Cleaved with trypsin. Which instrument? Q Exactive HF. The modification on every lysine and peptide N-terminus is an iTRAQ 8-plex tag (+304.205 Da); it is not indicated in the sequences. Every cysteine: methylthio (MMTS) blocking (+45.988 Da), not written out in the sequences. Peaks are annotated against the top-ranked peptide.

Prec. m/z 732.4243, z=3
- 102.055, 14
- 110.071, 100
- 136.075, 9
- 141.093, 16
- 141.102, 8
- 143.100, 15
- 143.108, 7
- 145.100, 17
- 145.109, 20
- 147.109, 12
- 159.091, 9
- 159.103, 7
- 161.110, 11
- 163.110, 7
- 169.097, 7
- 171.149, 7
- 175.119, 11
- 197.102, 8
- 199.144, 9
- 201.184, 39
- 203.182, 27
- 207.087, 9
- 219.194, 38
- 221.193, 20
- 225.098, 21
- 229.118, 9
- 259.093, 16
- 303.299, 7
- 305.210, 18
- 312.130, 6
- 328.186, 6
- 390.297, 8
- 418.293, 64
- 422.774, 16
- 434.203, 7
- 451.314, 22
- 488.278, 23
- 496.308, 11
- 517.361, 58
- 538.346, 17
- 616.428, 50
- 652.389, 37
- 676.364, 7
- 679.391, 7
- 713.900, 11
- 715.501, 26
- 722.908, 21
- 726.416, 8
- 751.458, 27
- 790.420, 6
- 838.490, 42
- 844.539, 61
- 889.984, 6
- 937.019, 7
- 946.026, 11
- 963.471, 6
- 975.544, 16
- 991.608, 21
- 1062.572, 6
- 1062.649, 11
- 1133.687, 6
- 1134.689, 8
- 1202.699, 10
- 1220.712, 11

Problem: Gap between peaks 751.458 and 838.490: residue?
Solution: Spacing 87.032 -> serine (S), residue mass 87.032.

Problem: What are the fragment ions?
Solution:
451.314  y1+ +K
538.346  y2+ +S
652.389  y3+ +N
751.458  y4+ +V
838.490  y5+ +S
975.544  y6+ +H
488.278  y6++
1062.572  y7+ +S
676.364  y10++ +FAA
790.420  y12++ +VE
418.293  b1+ +L
517.361  b2+ +V
616.428  b3+ +V
715.501  b4+ +V
844.539  b5+ +E
991.608  b6+ +F
1062.649  b7+ +A
1133.687  b8+ +A
1220.712  b9+ +S
679.391  b10++ +H
722.908  b11++ +S
1202.699  b9-H2O+
713.900  b11-H2O++
390.297  a1+
726.416  precursor-H2O+++
171.149  internal-VV-CO
197.102  internal-SH-CO
199.144  internal-VV
207.087  internal-SH-H2O
225.098  internal-SH
229.118  internal-VE
312.130  internal-SHS
328.186  internal-VVE
102.055  E immonium
110.071  H immonium
305.210  intact tag
1134.689  b8+ isotope

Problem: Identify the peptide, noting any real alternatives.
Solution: LVVVEFAASHSVNSK
ID confidence: 0.99

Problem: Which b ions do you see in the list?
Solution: b1, b2, b3, b4, b5, b6, b7, b8, b9, b10 and b11.

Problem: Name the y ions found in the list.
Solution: y1, y2, y3, y4, y5, y6, y7, y10 and y12.